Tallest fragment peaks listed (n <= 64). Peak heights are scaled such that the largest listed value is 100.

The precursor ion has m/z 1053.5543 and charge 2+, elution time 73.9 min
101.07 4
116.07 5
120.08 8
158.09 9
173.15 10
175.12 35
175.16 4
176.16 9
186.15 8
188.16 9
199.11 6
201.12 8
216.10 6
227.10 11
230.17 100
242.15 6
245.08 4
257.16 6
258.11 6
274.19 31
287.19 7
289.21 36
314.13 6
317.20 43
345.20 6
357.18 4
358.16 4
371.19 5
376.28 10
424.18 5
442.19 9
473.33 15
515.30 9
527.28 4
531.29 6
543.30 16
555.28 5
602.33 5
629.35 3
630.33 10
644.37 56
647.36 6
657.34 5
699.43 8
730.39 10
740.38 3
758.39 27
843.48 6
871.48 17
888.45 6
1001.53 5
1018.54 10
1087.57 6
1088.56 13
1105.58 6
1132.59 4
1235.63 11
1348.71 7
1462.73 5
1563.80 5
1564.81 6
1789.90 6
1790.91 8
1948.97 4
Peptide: [TMT6plex]-SPESQLFSIEDIQEVR
P(correct): 99%
PTMs: a TMT 6/10/11-plex tag on the N-terminus
Calculated mass: 2105.0844 Da
Explained intensity: 83%
Bond coverage: 12 of 15
Marked peaks: 101.07 [Q immonium], 120.08 [F immonium], 158.09 [y1-NH3], 175.12 [y1], 199.11 [int(PE-CO)], 201.12 [int(SI)], 216.10 [int(SQ)], 227.10 [int(PE)], 230.17 [cleaved tag], 242.15 [int(QL)], 245.08 [int(ED)], 257.16 [y2-NH3], 258.11 [int(QE)], 274.19 [y2], 289.21 [a1], 314.13 [int(PES)], 317.20 [b1], 357.18 [int(DIQ)], 358.16 [int(IED)], 371.19 [int(IQE)], 442.19 [int(PESQ)], 515.30 [a3], 531.29 [y4], 543.30 [b3], 555.28 [int(PESQL)], 602.33 [a4], 630.33 [b4], 644.37 [y5], 730.39 [a5], 740.38 [b5-H2O], 758.39 [b5], 843.48 [a6], 871.48 [b6], 888.45 [y7], 1001.53 [y8], 1018.54 [b7], 1087.57 [b8-H2O], 1088.56 [y9], 1105.58 [b8], 1235.63 [y10], 1348.71 [y11], 1462.73 [b11], 1563.80 [y13], 1564.81 [y13 M+1], 1789.90 [y15], 1790.91 [y15 M+1]

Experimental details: The sample was taken from Mus musculus. Conditions of this sample: material: skeletal muscle. Digest: trypsin. The mass spectrometer used for acquisition was Q Exactive HF.